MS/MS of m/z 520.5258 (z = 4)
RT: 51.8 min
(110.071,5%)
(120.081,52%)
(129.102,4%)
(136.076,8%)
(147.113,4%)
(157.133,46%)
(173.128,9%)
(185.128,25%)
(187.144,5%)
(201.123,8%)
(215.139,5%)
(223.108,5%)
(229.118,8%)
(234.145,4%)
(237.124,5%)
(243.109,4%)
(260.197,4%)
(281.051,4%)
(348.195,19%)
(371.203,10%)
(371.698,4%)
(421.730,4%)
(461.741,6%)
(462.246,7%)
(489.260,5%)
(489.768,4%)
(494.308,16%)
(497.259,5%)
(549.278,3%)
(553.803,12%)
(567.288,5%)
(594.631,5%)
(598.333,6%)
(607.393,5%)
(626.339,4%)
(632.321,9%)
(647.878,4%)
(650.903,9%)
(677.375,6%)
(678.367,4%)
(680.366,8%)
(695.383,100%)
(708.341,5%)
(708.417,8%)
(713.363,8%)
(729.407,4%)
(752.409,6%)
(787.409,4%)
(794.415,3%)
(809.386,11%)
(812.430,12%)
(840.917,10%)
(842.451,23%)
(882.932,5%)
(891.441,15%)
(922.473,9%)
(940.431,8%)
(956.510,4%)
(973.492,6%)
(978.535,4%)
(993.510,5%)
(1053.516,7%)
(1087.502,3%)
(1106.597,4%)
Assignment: LALTASH(cam)INQMFPNIHSK
ID confidence: leaning, 70%
Lower-ranked matches: -
Explained peaks: 110.071 [imm. H] | 120.081 [imm. F] | 129.102 [y1-H2O] | 147.113 [y1] | 157.133 [a2] | 185.128 [b2] | 187.144 [int. LT-CO] | 215.139 [int. LT] | 234.145 [y2] | 243.109 [int. NQ] | 348.195 [y6++] | 371.203 [y3] | 421.730 [y7++] | 462.246 [int. PNIH] | 489.768 [b9++] | 549.278 [int. PNIHS] | 553.803 [b10++] | 594.631 [y15+++] | 598.333 [y5] | 632.321 [y16+++] | 677.375 [y6-H2O] | 695.383 [y6] | 840.917 [y14++] | 842.451 [y7] | 882.932 [y15-NH3++] | 891.441 [y15++] | 973.492 [y8] | 978.535 [b9] | 1106.597 [b10]

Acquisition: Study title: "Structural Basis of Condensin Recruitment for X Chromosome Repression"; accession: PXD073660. Derived from Caenorhabditis elegans. Recorded for this sample: treatment: BS3 cross-linking; dose: 0.5 mM BS3; extract: in-gel trypsin digest of cross-linked bands. The proteins were cleaved with trypsin. Data were collected on Orbitrap Ascend.